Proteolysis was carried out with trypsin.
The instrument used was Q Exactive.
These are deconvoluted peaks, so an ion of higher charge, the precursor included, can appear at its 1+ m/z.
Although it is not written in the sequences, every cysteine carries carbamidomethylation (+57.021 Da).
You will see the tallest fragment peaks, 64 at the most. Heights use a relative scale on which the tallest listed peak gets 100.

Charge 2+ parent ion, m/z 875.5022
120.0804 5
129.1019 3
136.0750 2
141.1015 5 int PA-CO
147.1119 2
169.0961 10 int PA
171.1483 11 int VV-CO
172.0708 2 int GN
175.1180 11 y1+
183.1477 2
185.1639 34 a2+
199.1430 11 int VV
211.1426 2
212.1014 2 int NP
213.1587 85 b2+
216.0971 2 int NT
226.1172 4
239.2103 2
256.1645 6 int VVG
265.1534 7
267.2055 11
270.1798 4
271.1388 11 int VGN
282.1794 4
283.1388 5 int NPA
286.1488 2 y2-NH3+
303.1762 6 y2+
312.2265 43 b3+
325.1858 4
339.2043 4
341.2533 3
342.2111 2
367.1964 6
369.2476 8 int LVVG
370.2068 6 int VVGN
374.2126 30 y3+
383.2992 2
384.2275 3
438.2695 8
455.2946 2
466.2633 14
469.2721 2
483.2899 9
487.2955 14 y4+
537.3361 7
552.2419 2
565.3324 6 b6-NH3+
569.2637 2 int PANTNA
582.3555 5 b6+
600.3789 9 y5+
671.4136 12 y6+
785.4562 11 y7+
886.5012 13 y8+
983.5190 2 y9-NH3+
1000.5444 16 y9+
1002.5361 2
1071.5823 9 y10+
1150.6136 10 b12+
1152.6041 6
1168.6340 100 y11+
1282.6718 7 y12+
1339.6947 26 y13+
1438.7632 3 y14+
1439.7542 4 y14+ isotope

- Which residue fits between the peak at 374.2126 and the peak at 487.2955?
  The match is leucine or isoleucine (L/I): gap 113.0829, residue mass 113.0841.

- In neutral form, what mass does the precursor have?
  (m/z − 1.00728) × 2 = 1748.990 Da.

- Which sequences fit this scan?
  VLVVGNPANTNALIAQR
Estimated confidence: 99%

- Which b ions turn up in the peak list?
  b2, b3, b6 and b12.